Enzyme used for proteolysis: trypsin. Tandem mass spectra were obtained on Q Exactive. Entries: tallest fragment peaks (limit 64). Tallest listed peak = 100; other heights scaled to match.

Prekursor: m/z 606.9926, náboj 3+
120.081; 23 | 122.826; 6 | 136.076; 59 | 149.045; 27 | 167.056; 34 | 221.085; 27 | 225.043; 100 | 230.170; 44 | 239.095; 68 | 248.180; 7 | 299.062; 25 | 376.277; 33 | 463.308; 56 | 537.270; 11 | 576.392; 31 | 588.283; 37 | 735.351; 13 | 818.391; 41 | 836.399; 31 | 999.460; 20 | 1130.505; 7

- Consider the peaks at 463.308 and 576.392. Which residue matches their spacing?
  The gap amounts to 113.084; the matching residue is leucine or isoleucine (L/I) at residue mass 113.084.

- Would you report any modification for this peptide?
  Yes. Modification list: a TMT 6/10/11-plex tag on the N-terminus and a TMT 6/10/11-plex tag on K11.

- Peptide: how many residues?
  A total of 11 residues.

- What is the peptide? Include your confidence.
  (tmt)-DQDFTYMILSK(tmt) (0.99)

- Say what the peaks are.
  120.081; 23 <immonium F> | 122.826; 6 <?> | 136.076; 59 <immonium Y> | 149.045; 27 <?> | 167.056; 34 <?> | 221.085; 27 <?> | 225.043; 100 <?> | 230.170; 44 <cleaved tag> | 239.095; 68 <?> | 248.180; 7 <?> | 299.062; 25 <?> | 376.277; 33 <y1> | 463.308; 56 <y2> | 537.270; 11 <?> | 576.392; 31 <y3> | 588.283; 37 <b3> | 735.351; 13 <b4> | 818.391; 41 <b5-H2O> | 836.399; 31 <b5> | 999.460; 20 <b6> | 1130.505; 7 <b7>

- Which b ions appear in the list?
  b3, b4, b5, b6 and b7.

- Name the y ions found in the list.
  y1, y2 and y3.

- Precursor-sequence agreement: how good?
  Using the theoretical m/z of 606.9952, one obtains an error of -4.4 ppm.